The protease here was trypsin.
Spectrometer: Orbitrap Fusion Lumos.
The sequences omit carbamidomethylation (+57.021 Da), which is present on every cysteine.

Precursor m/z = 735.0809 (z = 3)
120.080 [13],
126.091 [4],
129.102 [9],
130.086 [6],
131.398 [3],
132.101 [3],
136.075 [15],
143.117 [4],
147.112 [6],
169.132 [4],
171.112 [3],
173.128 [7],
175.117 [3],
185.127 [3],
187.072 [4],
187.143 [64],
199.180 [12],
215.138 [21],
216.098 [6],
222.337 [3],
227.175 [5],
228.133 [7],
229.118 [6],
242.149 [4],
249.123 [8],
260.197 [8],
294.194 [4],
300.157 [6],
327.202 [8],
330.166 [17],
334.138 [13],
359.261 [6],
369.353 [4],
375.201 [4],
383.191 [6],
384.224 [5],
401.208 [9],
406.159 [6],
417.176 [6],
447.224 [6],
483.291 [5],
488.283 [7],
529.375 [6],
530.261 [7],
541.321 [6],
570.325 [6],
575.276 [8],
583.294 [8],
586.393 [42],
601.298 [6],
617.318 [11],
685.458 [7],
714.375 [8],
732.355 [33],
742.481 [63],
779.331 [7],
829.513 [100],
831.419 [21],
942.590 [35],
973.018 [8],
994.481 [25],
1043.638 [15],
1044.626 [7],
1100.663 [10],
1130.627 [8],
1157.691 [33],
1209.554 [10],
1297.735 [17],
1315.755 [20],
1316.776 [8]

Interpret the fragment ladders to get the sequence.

The precursor sits at m/z 735.0809 with charge 3+, so the neutral mass is 2202.221 Da.

The y ions, taken from the C-terminus, build up from water plus a proton (19.018):
y1 147.112: +128.094 = K
y2 260.197: +113.085 = L/I
y3 359.261: +99.064 = V
y 529.375: +170.114 = possibly A + V, or G + L/I (order not shown)
y 586.393: +57.018 = G
y 685.458: +99.065 = V
y 742.481: +57.023 = G
y 829.513: +87.032 = S
y 942.590: +113.077 = L/I
y 1043.638: +101.048 = T
y 1100.663: +57.025 = G
y 1157.691: +57.028 = G
y 1315.755: +158.064 = possibly A + S, or G + T (order not shown)
Gap from the last y ion to MH+: 887.47 = unidentified residues

b-ion ladder, read starting at the N-terminus, from a single proton (1.007):
b2 215.138: +214.131 = possibly L/I + T (order not shown)
b3 330.166: +115.028 = D
b4 401.208: +71.042 = A

b 401.208 plus y 1315.755 differs from the neutral mass plus two protons by 487.27 = unidentified residues

These singly charged ions give only part of the sequence: [214.131 Da]DA[487.27 Da][158.064 Da]GGTLSGVG[170.114 Da]VLK. L = Leu or Ile.

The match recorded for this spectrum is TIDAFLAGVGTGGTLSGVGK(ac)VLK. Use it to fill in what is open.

- TI: calculated 214.132, observed 214.131
- FLAGV: calculated 487.279, observed 487.27
- GT: calculated 158.069, observed 158.064
- K(ac): calculated 170.106, observed 170.114
Whole peptide: calculated 2202.226 Da, measured 2202.221.

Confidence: fairly high
Fragment annotation:
120.080 imm F
126.091 imm K(ac)-17
129.102 y1-18
130.086 y1-17
143.117 imm K(ac)
147.112 y1
185.127 int(LA)
187.072 int(DA)
187.143 a2
215.138 b2
216.098 int(GTG)
228.133 int(GK(ac))
229.118 int(ID)
242.149 int(LAG)
260.197 y2
300.157 int(IDA)
327.202 int(VGK(ac))
330.166 b3
334.138 int(DAF)
359.261 y3
383.191 b4-18
384.224 int(GVGK(ac))
401.208 b4
447.224 int(IDAF)
529.375 y4
530.261 b5-18
586.393 y5
685.458 y6
714.375 b7-18
742.481 y7
829.513 y8
942.590 y9
1043.638 y10
1100.663 y11
1157.691 y12
1297.735 y14-18
1315.755 y14